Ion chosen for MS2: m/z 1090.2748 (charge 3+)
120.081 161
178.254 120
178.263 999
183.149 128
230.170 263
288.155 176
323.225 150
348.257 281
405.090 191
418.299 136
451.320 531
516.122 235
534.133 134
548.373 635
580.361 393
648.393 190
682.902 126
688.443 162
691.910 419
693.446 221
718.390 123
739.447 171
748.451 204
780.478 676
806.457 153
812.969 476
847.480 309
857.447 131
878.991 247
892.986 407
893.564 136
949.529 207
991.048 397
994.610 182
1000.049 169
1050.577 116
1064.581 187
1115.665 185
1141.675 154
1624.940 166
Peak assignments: 120.081 = immonium F, 288.155 = SLS internal, 418.299 = b1, 451.320 = y1, 580.361 = y2, 648.393 = b9^2, 682.902 = b10-18^2, 688.443 = b3, 691.910 = b10^2, 693.446 = y3, 739.447 = b11-18^2, 748.451 = b11^2, 780.478 = y4, 812.969 = b12^2, 892.986 = b13^2, 893.564 = y5, 949.529 = b14^2, 991.048 = b15-18^2, 994.610 = y6, 1000.049 = b15^2, 1064.581 = b16^2, 1141.675 = y7, 1624.940 = b12
Proposed sequence: (tmtpro)-LRNPPVNSLSLEC(cam)LTEFTISLEK(tmtpro)
P(correct): 99%
PTMs: a TMTpro tag on the N-terminus, carbamidomethylation on C13 and a TMTpro tag on K23
Molecular formula: C133[13C]14H244N32[15N]4O44S
Monoisotopic mass: 3267.8034 Da
Mass error: -0.3 ppm
Matched intensity: 58%
Bonds covered: 16 of 22
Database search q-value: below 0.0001
Neutral mass: 3267.803 Da
Residues the ladder does not order: R2-N3, P4-L9

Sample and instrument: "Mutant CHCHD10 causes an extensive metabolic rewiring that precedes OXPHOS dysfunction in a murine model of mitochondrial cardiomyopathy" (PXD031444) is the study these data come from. The specimen is from Mus musculus. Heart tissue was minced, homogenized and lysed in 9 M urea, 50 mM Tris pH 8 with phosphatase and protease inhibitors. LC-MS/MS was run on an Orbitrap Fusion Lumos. Recorded for this sample: material: heart. Proteolytic enzyme: trypsin. Tandem mass spectra were obtained on Orbitrap Fusion Lumos by means of HCD fragmentation.